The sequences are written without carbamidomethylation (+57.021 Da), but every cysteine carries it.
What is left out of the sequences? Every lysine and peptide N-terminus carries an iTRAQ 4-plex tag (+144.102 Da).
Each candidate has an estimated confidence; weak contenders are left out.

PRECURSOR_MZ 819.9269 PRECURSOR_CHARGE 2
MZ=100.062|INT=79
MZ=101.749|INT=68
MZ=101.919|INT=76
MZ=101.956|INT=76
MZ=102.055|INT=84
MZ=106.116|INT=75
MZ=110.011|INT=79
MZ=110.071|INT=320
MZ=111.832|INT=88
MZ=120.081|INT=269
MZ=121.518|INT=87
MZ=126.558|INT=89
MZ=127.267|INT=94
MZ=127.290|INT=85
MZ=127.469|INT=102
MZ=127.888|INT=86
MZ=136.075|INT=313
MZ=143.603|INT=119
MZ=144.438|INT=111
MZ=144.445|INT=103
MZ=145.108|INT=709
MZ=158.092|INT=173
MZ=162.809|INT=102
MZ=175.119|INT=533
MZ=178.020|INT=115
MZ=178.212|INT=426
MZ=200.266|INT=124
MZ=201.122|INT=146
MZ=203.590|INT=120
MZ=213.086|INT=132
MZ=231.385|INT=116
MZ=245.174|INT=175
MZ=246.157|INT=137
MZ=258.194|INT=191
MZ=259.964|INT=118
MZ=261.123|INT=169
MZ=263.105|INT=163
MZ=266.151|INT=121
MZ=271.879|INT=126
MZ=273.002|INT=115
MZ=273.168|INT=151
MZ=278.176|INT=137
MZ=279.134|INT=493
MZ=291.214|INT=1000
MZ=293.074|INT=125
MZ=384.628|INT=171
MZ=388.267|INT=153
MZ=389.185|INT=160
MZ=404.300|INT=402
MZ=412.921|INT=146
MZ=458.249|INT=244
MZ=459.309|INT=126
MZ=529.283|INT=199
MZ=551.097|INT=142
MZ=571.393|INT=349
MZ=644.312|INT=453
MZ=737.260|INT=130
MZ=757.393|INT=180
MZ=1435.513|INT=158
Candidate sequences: {"QNAADIM[+15.9949]EAMLK": 0.70, "QNAADIMEAM[+15.9949]LK": 0.30}
Precursor neutral mass: 1637.839 Da
Fragment assignments for the first candidate:
MZ=100.062|INT=79 <?>
MZ=101.749|INT=68 <?>
MZ=101.919|INT=76 <?>
MZ=101.956|INT=76 <?>
MZ=102.055|INT=84 <Imm-E>
MZ=106.116|INT=75 <?>
MZ=110.011|INT=79 <?>
MZ=110.071|INT=320 <?>
MZ=111.832|INT=88 <?>
MZ=120.081|INT=269 <?>
MZ=121.518|INT=87 <?>
MZ=126.558|INT=89 <?>
MZ=127.267|INT=94 <?>
MZ=127.290|INT=85 <?>
MZ=127.469|INT=102 <?>
MZ=127.888|INT=86 <?>
MZ=136.075|INT=313 <?>
MZ=143.603|INT=119 <?>
MZ=144.438|INT=111 <?>
MZ=144.445|INT=103 <?>
MZ=145.108|INT=709 <whole tag>
MZ=158.092|INT=173 <?>
MZ=162.809|INT=102 <?>
MZ=175.119|INT=533 <?>
MZ=178.020|INT=115 <?>
MZ=178.212|INT=426 <?>
MZ=200.266|INT=124 <?>
MZ=201.122|INT=146 <?>
MZ=203.590|INT=120 <?>
MZ=213.086|INT=132 <?>
MZ=231.385|INT=116 <?>
MZ=245.174|INT=175 <a1>
MZ=246.157|INT=137 <?>
MZ=258.194|INT=191 <?>
MZ=259.964|INT=118 <?>
MZ=261.123|INT=169 <?>
MZ=263.105|INT=163 <?>
MZ=266.151|INT=121 <?>
MZ=271.879|INT=126 <?>
MZ=273.002|INT=115 <?>
MZ=273.168|INT=151 <b1>
MZ=278.176|INT=137 <?>
MZ=279.134|INT=493 <?>
MZ=291.214|INT=1000 <y1>
MZ=293.074|INT=125 <?>
MZ=384.628|INT=171 <?>
MZ=388.267|INT=153 <?>
MZ=389.185|INT=160 <?>
MZ=404.300|INT=402 <y2>
MZ=412.921|INT=146 <?>
MZ=458.249|INT=244 <b3>
MZ=459.309|INT=126 <?>
MZ=529.283|INT=199 <b4>
MZ=551.097|INT=142 <?>
MZ=571.393|INT=349 <?>
MZ=644.312|INT=453 <b5>
MZ=737.260|INT=130 <?>
MZ=757.393|INT=180 <b6>
MZ=1435.513|INT=158 <?>

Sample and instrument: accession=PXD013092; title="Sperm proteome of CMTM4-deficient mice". The sample material stems from Mus musculus. Experimental condition: material: sperm; itraq mix: Cmtm4 knockout and wild type. The sample was digested using trypsin. Measurements were performed with Q Exactive as the instrument.